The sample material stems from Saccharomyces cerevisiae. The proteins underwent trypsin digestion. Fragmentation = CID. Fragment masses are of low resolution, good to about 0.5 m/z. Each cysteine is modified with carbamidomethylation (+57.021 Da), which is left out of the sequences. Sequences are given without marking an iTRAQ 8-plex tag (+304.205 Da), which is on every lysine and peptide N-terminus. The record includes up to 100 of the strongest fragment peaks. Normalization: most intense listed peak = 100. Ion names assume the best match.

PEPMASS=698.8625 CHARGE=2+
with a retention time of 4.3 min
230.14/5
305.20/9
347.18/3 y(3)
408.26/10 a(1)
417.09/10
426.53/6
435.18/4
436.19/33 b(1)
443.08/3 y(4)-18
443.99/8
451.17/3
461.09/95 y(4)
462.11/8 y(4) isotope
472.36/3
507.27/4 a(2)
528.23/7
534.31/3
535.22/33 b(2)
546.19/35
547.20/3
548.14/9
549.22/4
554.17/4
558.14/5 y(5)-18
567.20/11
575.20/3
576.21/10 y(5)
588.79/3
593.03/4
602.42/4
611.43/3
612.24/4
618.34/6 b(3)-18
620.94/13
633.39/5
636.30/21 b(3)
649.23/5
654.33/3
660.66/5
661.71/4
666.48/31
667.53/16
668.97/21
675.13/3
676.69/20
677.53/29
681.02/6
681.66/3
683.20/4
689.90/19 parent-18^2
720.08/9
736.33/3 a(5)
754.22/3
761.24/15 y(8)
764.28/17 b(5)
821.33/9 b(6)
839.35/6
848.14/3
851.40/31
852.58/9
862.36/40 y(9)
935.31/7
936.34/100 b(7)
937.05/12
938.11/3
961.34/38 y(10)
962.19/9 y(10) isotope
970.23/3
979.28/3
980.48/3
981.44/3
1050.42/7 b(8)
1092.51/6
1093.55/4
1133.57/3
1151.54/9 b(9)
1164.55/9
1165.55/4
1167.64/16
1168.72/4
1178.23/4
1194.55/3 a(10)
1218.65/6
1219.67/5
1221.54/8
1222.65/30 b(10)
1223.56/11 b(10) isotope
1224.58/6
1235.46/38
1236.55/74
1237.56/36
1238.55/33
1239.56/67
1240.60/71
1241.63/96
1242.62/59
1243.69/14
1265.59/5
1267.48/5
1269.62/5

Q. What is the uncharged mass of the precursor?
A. The m/z less the proton mass (1.00728), all multiplied by 2, is 1395.710 Da.

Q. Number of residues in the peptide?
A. A total of 11 residues.

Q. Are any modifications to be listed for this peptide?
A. Modifications to report: none.

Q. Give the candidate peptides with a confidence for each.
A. MVTGAGDNTAR
P(correct): 99%